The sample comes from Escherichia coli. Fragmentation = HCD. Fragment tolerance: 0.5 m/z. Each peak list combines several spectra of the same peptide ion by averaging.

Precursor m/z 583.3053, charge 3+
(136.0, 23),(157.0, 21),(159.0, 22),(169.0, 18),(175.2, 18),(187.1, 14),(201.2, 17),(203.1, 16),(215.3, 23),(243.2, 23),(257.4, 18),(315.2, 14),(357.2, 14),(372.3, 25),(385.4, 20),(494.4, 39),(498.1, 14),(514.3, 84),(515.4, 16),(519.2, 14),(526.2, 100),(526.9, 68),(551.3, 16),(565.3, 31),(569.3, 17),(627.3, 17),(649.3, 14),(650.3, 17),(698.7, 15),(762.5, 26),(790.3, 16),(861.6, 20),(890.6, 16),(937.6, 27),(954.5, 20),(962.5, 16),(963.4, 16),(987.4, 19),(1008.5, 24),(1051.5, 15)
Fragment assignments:
175.2: y1 +R
514.3: y4 +PNQ
790.3: y6 +YI
937.6: y7 +F
1008.5: y8 +A
243.2: b2 +LE
498.1: b5 +PGT
627.3: b6 or y5
136.0: imm. Y
515.4: y4 isotope
Peptide call: LEPGTEIAFYIPNQR
Certainty: 99%
Alternatives: n/a
Modified residues: none
Molecular formula: C80H122N20O24
Calculated mass: 1746.8941 Da
Intensity explained: 27%
Protein: Sensor histidine kinase YpdA (ypdA, P0AA93)
Organism: Escherichia coli